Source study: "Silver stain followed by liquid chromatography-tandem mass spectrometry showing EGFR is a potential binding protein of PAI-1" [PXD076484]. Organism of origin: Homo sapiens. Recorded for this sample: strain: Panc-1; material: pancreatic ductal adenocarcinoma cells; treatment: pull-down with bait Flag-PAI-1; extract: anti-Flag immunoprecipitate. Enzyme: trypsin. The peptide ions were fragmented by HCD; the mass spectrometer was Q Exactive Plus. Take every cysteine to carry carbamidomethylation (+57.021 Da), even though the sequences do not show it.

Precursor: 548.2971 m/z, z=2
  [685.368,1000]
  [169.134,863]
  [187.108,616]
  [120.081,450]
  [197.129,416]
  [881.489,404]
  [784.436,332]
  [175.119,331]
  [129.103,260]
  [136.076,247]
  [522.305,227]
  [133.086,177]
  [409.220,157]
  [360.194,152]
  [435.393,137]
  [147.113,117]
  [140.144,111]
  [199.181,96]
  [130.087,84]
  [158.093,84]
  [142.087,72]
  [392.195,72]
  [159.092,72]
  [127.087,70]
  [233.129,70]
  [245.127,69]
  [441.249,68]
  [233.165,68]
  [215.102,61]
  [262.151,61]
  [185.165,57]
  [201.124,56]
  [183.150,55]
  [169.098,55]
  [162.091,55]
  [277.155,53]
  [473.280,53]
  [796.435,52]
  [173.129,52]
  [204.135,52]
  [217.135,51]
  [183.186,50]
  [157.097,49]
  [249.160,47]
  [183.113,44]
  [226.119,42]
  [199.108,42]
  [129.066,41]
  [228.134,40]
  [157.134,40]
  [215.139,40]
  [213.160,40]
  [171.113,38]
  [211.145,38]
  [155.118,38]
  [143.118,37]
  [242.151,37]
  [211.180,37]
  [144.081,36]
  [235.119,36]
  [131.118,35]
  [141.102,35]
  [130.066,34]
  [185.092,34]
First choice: DVPVYLFSR, probability 99%
PTMs: none; Precursor error: +3.3 ppm; Explained intensity: 68%; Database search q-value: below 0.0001
Ion assignments: y1 = 175.119; y2 = 262.151; y3 = 409.220; y4 = 522.305; y5 = 685.368; y6 = 784.436; y7 = 881.489; y7^2 = 441.249; b2 = 215.102; y1-17 = 158.093; y2-17 = 245.127; y3-17 = 392.195; a2 = 187.108; VP-28 internal = 169.134; VP internal = 197.129; YL-28 internal = 249.160; YL internal = 277.155; PVY internal = 360.194; PVYL internal = 473.280; immonium F = 120.081; immonium Y = 136.076